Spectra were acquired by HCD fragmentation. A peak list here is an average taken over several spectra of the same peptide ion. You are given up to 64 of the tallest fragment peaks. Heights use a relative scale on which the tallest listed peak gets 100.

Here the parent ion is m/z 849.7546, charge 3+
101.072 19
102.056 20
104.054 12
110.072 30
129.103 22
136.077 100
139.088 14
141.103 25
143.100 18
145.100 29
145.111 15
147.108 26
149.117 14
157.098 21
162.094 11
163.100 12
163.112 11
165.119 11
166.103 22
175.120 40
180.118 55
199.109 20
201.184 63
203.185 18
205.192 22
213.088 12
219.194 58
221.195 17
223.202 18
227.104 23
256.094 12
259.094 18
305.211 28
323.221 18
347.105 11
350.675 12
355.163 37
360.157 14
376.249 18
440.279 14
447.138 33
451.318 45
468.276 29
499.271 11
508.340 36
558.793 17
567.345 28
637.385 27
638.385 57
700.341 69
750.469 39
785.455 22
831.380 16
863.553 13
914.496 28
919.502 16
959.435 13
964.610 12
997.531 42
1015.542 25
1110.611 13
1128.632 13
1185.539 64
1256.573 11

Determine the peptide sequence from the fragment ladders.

Taking the precursor at m/z 849.7546 with its charge of 3+, we get a neutral mass of 2546.242 Da.

y ladder (C-terminus first), start = water + proton (19.018):
y1 175.120: +156.102 = R
y ion 700.341: +525.221 = a gap that this step does not resolve
y ion 831.380: +131.039 = M
y ion 959.435: +128.055 = Q
y ion 1185.539: +226.104 = a gap that fits E + P (order open)
y ion 1256.573: +71.034 = A
Final y -> MH+: 1290.68 = a gap that this step does not resolve

The b series is read from the N-terminus and starts from a proton (1.007):
b1 468.276: +467.269 = Y with the terminal +304.21
b2 567.345: +99.069 = V
b3 638.385: +71.040 = A
b4 785.455: +147.070 = F
b5 914.496: +129.041 = E
b6 1015.542: +101.046 = T
b7 1128.632: +113.090 = L/I

Across the two ladders, b 1128.632 to the complement of y 1256.573: 163.05 = Y

So far the sequence reads (itraq8)-YVAFETLYA(226.104 Da)QM(525.221 Da)R, with masses in place of the unread parts. I and L are not distinguished.

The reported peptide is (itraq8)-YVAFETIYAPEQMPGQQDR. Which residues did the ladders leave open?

- PE: calculated 226.095, observed 226.104
- PGQQD: calculated 525.218, observed 525.221
Its calculated mass is 2546.242 Da, and the precursor gives 2546.242.

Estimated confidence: very strong
Marked peaks:
- 101.072: immonium Q
- 102.056: immonium E
- 104.054: immonium M
- 136.077: immonium Y
- 175.120: y1
- 305.211: cleaved tag
- 350.675: y6(2+)
- 355.163: internal-PEQ
- 440.279: a1
- 468.276: b1
- 567.345: b2
- 638.385: b3
- 700.341: y6
- 785.455: b4
- 831.380: y7
- 914.496: b5
- 959.435: y8
- 997.531: b6-H2O
- 1015.542: b6
- 1110.611: b7-H2O
- 1128.632: b7
- 1185.539: y10
- 1256.573: y11